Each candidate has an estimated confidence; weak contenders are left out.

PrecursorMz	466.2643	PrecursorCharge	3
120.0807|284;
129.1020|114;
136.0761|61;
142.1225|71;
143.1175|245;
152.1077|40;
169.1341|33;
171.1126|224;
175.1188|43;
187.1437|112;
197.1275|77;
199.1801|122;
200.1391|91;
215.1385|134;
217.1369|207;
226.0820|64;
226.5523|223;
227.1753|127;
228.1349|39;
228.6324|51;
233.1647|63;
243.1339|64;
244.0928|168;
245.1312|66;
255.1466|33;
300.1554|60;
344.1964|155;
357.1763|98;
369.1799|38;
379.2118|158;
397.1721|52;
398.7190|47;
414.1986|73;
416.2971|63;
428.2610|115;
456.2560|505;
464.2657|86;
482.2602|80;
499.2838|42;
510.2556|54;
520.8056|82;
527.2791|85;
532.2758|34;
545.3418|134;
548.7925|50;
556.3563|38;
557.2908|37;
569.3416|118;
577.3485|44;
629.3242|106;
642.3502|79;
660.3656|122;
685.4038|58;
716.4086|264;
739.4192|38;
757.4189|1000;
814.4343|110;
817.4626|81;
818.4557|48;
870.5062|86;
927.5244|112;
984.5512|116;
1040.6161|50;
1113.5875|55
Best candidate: IGLENLPDELRK, 99%
Molecular formula: C61H105N17O20; Explained intensity: 42%; Backbone bonds with an ion: 10 of 11; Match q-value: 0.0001; Protein's organism: Fervidobacterium pennivorans; Order not fixed by the main ion series: R11-K12
Fragment ions: 129.1020 y1-H2O | 143.1175 a2 | 152.1077 y2++ | 171.1126 b2 | 200.1391 y3-NH3++ | 300.1554 internal-GLE | 357.1763 internal-LEN | 379.2118 y6++ | 414.1986 internal-GLEN | 416.2971 y3 | 499.2838 a5 | 510.2556 b5-NH3 | 527.2791 b5 | 545.3418 y4 | 548.7925 y9-NH3++ | 557.2908 y9++ | 642.3502 y11++ | 660.3656 y5 | 739.4192 y6-H2O | 757.4189 y6 | 870.5062 y7 | 984.5512 y8 | 1113.5875 y9

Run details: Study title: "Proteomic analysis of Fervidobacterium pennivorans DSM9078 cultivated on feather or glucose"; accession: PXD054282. The biological source of the sample is Fervidobacterium pennivorans DSM 9078. The study asks which enzymes the thermophilic anaerobe Fervidobacterium pennivorans DSM 9078 uses to degrade chicken feather keratin. Cells were grown with feather or glucose as the sole carbon source, and both the cellular proteome and the exoproteome were analysed by label-free shotgun proteomics. Recorded for this sample: strain: DSM 9078; genome: CP003260. The peptides result from digestion with trypsin. Instrument | Orbitrap Exploris 480.